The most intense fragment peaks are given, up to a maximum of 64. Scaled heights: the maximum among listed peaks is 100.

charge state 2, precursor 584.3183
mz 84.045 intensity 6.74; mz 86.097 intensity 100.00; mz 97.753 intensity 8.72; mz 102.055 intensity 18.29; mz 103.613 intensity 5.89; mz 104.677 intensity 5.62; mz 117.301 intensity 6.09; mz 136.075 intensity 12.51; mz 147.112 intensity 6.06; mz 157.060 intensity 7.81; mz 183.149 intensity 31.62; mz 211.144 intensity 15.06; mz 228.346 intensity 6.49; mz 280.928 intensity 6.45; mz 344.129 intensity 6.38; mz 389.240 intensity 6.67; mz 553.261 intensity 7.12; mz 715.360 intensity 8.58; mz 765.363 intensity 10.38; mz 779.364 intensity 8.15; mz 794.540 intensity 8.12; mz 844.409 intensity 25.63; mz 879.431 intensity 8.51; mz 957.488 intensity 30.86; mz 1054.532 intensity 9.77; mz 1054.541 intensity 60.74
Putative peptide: IPLEYYLEK
P(correct): 99%
Modified residues: none | Elemental formula: C57H86N10O16 | Monoisotopic mass: 1166.6223 Da | Matched intensity: 75% | Backbone bonds with an ion: 6 of 8 | Measured neutral mass: 1166.622 Da
Fragment ions:
84.045 imm(E-H2O)
86.097 imm(L/I)
102.055 imm(E)
136.075 imm(Y)
147.112 y1
183.149 a2
211.144 b2
389.240 y3
715.360 y5
844.409 y6
957.488 y7
1054.541 y8

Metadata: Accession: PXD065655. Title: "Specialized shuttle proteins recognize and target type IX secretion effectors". The sample was sourced from Flavobacterium johnsoniae. Recorded for this sample: strain: CJ1827 (streptomycin-resistant derivative of ATCC 17061); material: cell lysate; medium: Casitone Yeast Extract (CYE); extract: anti-GFP co-immunoprecipitation after DSSO cross-linking. The digesting enzyme was trypsin. Acquisition instrument: Q Exactive Plus. Note that fragments of known charge are reported as if singly charged.